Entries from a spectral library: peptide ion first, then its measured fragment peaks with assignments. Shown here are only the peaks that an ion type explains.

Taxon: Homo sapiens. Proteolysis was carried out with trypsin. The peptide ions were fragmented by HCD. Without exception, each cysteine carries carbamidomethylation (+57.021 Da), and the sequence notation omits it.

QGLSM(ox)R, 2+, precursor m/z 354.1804
112.0877	2	immonium R-NH3
143.1190	8	internal GL-CO
158.0931	7	a2
168.0776	18	b2-H2O
169.0618	16	b2-NH3
171.1138	2	internal GL
173.1296	4	internal LS-CO
175.1202	31	y1
186.0881	5	b2
201.1246	3	internal LS
258.1575	19	y2-CH4SO
261.6406	10	y4^2
281.1652	2	b3-H2O
282.1460	7	b3-NH3
322.1557	23	y2
369.1790	6	b4-NH3
391.1770	5	y3-H2O
409.1884	100	y3
458.2755	26	y4-CH4SO
515.2972	20	y5-CH4SO
522.2734	18	y4
579.2909	25	y5
Match confidence: 99%

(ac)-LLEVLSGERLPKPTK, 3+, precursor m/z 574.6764
128.1068	92	a1
129.1021	5	y1-H2O
147.1136	10	y1
201.1244	8	internal LS
241.1906	48	a2
248.1611	8	y2
269.1845	17	b2
345.2137	24	y3
398.2344	12	b3
556.8334	13	y10^2
613.3682	17	y11^2
662.9011	25	y12^2
727.4226	100	y13^2
783.9633	30	y14^2
Match confidence: 99%